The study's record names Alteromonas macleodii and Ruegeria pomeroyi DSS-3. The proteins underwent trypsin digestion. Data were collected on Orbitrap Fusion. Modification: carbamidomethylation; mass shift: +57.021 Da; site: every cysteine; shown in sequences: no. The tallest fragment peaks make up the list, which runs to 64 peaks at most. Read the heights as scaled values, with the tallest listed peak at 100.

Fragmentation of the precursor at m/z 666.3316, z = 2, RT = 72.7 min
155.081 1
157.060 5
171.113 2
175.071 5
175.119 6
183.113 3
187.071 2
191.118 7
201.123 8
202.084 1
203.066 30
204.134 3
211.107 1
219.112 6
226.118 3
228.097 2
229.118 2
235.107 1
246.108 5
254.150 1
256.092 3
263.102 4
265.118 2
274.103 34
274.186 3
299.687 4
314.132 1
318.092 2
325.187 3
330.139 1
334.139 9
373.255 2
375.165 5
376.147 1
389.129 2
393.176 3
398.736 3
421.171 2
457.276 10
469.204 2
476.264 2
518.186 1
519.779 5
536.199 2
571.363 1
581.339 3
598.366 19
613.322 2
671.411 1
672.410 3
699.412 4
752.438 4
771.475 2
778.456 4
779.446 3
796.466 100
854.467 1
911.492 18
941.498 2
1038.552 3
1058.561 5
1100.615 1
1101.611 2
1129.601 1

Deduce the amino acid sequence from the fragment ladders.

For precursor m/z 666.3316 and charge 2+: neutral mass 1330.649 Da.

The y ions, taken from the C-terminus, build up from water plus a proton (19.018):
y1 175.119: +156.101 = R
y2 274.186: +99.067 = V
y3 373.255: +99.069 = V
y5 598.366: +225.111 = possibly P + Q (order not shown)
y6 699.412: +101.046 = T
y7 796.466: +97.054 = P
y8 911.492: +115.026 = D
y9 1058.561: +147.069 = F
y10 1129.601: +71.040 = A
From the last y ion to the intact peptide (MH+): 202.05 = possibly D + S (order not shown)

Beginning at a proton (1.007), read the b ions from the N-terminus:
b2 203.066: +202.059 = possibly A + M, or D + S (order not shown)
b3 274.103: +71.037 = A
b4 421.171: +147.068 = F
b5 536.199: +115.028 = D

These steps get as far as (202.059 Da)AFDPT(225.111 Da)VVR, leaving the gaps open.

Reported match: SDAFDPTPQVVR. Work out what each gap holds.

202.059: SD, 202.059 by calculation
225.111: PQ, 225.111 by calculation
The peptide's calculated mass is 1330.652 Da.

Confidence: 99%
Fragment assignments:
| m/z | ion |
|---|---|
| 175.071 | a2 |
| 175.119 | y1 |
| 187.071 | internal DA |
| 191.118 | internal AF-CO |
| 203.066 | b2 |
| 219.112 | internal AF |
| 226.118 | internal PQ |
| 235.107 | internal FD-CO |
| 246.108 | a3 |
| 256.092 | b3-H2O |
| 263.102 | internal FD |
| 274.103 | b3 |
| 274.186 | y2 |
| 314.132 | internal DPT |
| 325.187 | internal PQV |
| 334.139 | internal DAF |
| 373.255 | y3 |
| 393.176 | a4 |
| 398.736 | y7^2+ |
| 421.171 | b4 |
| 518.186 | b5-H2O |
| 536.199 | b5 |
| 581.339 | y5-NH3 |
| 598.366 | y5 |
| 699.412 | y6 |
| 778.456 | y7-H2O |
| 779.446 | y7-NH3 |
| 796.466 | y7 |
| 911.492 | y8 |
| 1058.561 | y9 |
| 1129.601 | y10 |